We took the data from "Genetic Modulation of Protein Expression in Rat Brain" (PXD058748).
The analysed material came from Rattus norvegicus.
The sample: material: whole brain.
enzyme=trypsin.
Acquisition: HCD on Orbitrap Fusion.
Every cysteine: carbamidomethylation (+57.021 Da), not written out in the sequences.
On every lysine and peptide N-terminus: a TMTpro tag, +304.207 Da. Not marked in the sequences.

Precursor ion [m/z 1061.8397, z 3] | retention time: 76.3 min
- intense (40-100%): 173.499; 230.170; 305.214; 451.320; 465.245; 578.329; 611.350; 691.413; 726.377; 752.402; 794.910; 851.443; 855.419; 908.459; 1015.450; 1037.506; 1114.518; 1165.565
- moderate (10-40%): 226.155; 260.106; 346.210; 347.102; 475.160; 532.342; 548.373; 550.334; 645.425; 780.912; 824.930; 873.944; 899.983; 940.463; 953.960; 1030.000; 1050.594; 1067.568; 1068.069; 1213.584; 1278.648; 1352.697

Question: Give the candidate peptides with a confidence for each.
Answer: CILCGEQLGM(+15.99)LGSACVVCEDCK
Confidence: 99%

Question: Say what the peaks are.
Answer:
| m/z | ion |
|---|---|
| 260.106 | internal CV |
| 305.214 | intact tag |
| 347.102 | internal CGE |
| 451.320 | y1 |
| 465.245 | b1 |
| 475.160 | internal CGEQ |
| 550.334 | a2 |
| 578.329 | b2 |
| 611.350 | y2 |
| 691.413 | b3 |
| 726.377 | y3 |
| 851.443 | b4 |
| 855.419 | y4 |
| 908.459 | b5 |
| 1015.450 | y5 |
| 1037.506 | b6 |
| 1114.518 | y6 |
| 1165.565 | b7 |
| 1213.584 | y7 |
| 1278.648 | b8 |

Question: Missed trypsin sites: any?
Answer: Missed sites: 0.

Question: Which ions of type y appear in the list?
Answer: y1, y2, y3, y4, y5, y6 and y7.

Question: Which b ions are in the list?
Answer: b1, b2, b3, b4, b5, b6, b7 and b8.